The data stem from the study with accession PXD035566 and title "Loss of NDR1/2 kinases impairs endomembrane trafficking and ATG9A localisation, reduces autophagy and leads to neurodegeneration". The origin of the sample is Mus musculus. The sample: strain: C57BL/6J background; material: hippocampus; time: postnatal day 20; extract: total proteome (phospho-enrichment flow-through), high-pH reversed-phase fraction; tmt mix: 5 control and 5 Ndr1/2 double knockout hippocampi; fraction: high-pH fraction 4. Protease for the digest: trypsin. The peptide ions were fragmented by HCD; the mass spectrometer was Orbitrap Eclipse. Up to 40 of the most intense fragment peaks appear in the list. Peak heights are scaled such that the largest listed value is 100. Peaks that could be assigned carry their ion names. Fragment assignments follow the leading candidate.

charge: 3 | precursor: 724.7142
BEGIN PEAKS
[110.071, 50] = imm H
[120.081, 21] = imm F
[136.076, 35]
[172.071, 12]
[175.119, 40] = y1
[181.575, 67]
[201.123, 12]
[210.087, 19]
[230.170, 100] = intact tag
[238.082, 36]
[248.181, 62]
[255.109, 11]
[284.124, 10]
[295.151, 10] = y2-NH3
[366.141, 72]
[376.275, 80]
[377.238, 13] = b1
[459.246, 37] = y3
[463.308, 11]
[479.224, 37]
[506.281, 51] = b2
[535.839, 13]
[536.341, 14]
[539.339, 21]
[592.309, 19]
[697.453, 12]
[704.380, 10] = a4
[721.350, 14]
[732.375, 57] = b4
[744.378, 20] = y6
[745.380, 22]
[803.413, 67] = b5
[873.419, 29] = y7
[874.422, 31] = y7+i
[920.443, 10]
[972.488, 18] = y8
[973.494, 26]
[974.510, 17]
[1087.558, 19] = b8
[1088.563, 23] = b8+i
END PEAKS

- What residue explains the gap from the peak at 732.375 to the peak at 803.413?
  Observed difference: 71.038. Matching residue: alanine (A). Residue mass: 71.037.

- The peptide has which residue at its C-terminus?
  The residue is arginine (R).

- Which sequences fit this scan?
  (tmt)-FEPEALGNLVEGLDFHR, 99%

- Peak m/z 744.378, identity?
  Peak at m/z 744.378, assigned y6: the last 6 residues (GLDFHR), charge 1+.

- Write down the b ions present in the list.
  b1, b2, b4, b5 and b8.